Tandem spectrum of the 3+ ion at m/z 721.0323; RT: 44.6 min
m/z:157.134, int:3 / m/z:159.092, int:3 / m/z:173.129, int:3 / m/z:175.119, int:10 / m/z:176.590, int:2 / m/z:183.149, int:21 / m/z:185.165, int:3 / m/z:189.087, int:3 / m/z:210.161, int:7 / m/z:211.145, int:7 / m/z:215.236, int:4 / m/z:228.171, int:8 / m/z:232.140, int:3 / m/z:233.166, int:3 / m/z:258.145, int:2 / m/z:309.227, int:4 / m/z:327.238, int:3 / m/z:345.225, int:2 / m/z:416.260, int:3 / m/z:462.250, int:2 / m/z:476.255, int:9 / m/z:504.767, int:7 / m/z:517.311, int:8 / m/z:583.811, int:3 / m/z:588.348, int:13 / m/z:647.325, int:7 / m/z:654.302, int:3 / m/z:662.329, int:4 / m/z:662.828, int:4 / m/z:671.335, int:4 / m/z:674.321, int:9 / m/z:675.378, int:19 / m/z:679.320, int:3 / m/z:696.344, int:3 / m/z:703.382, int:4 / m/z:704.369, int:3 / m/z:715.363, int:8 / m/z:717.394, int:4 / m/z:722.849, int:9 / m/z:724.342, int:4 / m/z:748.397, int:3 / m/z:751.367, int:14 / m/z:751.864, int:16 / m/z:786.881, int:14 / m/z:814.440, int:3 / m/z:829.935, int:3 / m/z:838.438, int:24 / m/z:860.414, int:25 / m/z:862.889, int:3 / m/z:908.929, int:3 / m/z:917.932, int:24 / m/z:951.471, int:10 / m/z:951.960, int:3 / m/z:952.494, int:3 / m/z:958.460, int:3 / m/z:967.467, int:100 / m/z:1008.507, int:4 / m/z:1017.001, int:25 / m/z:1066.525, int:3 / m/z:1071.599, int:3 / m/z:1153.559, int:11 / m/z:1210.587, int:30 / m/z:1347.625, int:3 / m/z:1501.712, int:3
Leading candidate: KVVDFAGPHGWEYSATALGR
P(correct): 0.99
Bonds covered: 19 of 19
Neutral mass: 2160.075 Da
Assigned peaks: 159.09 [immonium W] | 175.12 [y(1)] | 210.16 [b(2)-H2O] | 211.15 [b(2)-NH3] | 228.17 [b(2)] | 232.14 [y(2)] | 309.23 [b(3)-H2O] | 327.24 [b(3)] | 345.23 [y(3)] | 416.26 [y(4)] | 476.26 [b(9)²⁺] | 504.77 [b(10)²⁺] | 517.31 [y(5)] | 588.35 [y(6)] | 662.33 [b(12)²⁺] | 662.83 [b(12)²⁺ M+1] | 674.32 [y(12)²⁺] | 675.38 [y(7)] | 715.36 [precursor-NH3³⁺] | 717.39 [b(7)] | 722.85 [y(13)²⁺] | 751.37 [y(14)²⁺] | 751.86 [y(14)²⁺ M+1] | 786.88 [y(15)²⁺] | 814.44 [b(8)] | 838.44 [y(8)] | 860.41 [y(16)²⁺] | 908.93 [b(17)²⁺] | 917.93 [y(17)²⁺] | 958.46 [y(18)-H2O²⁺] | 967.47 [y(9)] | 1008.51 [b(10)] | 1017.00 [y(19)²⁺] | 1153.56 [y(10)] | 1210.59 [y(11)] | 1347.63 [y(12)] | 1501.71 [y(14)]

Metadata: The material is from Frankia alni. Recorded for this sample: strain: ACN14a. Protease used: trypsin. Spectra were acquired on Q Exactive HF.